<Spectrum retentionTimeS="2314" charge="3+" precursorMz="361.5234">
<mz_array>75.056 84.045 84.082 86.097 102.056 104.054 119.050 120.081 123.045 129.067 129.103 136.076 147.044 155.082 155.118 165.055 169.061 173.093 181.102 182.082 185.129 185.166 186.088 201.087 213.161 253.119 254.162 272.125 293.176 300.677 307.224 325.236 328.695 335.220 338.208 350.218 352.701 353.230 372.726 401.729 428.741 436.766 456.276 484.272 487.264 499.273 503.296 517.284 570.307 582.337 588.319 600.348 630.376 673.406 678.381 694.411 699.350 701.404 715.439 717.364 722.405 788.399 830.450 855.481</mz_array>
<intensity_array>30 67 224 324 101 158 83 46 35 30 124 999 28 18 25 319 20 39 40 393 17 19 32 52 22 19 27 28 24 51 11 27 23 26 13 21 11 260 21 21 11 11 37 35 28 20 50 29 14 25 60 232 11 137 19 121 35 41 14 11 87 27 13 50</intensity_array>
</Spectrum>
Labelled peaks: 182.082 is y1 +Y | 253.119 is y2 +A | 517.284 is b4 | 630.376 is b5 +I | 701.404 is b6 +A | 830.450 is b7 +E | 499.273 is b4-H2O | 673.406 is a6 | 173.093 is internal-AE-CO | 185.129 is internal-IA | 201.087 is internal-AE | 272.125 is internal-AEA | 84.045 is imm E-H2O | 84.082 is imm K-NH3 | 86.097 is imm L/I | 102.056 is imm E | 104.054 is imm M | 136.076 is imm Y
Peptide call: KMKEIAEAY
Estimated confidence: very high, 99%
PTMs: none
Calculated monoisotopic mass: 1081.5478 Da
Explained intensity: 54%
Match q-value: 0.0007
Precursor neutral mass: 1081.548 Da
Order not fixed by the main ion series: K1-E4

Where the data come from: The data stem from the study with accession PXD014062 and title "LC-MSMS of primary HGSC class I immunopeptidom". Derived from Homo sapiens. Sample conditions: material: ovarian tumor tissue; clinical group: high-grade serous ovarian carcinoma; extract: MHC class I immunoprecipitated peptides (W6/32). Undigested sample; no protease applied. The experiment used Q Exactive HF as its mass spectrometer.